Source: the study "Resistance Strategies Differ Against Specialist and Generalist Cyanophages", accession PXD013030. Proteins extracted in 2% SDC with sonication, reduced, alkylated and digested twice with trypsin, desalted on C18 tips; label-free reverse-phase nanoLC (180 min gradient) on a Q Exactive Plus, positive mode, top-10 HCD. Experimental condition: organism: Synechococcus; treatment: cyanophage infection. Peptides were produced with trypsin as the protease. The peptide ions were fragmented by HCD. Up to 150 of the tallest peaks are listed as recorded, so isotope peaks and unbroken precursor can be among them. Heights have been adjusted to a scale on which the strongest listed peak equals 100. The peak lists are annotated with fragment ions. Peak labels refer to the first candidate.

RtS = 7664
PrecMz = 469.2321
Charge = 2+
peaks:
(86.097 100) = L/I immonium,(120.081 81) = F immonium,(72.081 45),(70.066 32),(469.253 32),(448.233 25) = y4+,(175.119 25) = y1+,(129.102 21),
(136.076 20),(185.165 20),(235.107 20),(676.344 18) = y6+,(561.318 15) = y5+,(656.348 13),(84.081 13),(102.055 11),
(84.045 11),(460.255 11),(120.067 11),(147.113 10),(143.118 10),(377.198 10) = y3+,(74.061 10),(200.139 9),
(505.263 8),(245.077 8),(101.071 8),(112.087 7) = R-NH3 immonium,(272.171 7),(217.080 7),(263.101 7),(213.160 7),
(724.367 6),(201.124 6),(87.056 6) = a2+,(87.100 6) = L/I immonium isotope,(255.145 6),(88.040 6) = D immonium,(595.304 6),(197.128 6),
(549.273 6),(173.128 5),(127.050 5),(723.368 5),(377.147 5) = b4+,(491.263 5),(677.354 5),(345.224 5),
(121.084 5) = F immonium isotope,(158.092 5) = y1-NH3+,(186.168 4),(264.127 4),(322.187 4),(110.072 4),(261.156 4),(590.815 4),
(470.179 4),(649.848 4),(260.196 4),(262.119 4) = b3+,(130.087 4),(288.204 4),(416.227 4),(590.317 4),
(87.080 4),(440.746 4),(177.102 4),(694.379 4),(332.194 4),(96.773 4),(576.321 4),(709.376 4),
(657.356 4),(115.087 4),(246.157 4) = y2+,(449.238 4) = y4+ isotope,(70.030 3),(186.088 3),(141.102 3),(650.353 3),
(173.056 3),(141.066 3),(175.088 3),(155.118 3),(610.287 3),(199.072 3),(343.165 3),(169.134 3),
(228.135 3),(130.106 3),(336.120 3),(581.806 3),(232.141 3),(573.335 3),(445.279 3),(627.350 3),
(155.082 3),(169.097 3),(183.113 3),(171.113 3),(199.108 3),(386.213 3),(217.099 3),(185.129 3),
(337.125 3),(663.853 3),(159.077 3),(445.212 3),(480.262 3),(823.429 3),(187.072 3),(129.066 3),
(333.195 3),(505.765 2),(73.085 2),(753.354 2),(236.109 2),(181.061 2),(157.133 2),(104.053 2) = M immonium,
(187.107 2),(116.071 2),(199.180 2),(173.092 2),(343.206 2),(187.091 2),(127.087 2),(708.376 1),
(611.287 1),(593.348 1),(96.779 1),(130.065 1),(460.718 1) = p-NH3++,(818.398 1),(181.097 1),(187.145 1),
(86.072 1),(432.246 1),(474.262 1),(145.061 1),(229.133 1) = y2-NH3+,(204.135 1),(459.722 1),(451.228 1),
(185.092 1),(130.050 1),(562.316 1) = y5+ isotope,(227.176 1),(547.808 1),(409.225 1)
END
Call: GGFDLAMAR
Confidence: confident
Could also be: -
Molecular formula: C40H64N12O12S | Share of listed intensity explained: 33% | Bonds covered: 6 of 8 | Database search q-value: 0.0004 | Neutral mass: 936.450 Da | Residues the ladder does not order: G1-F3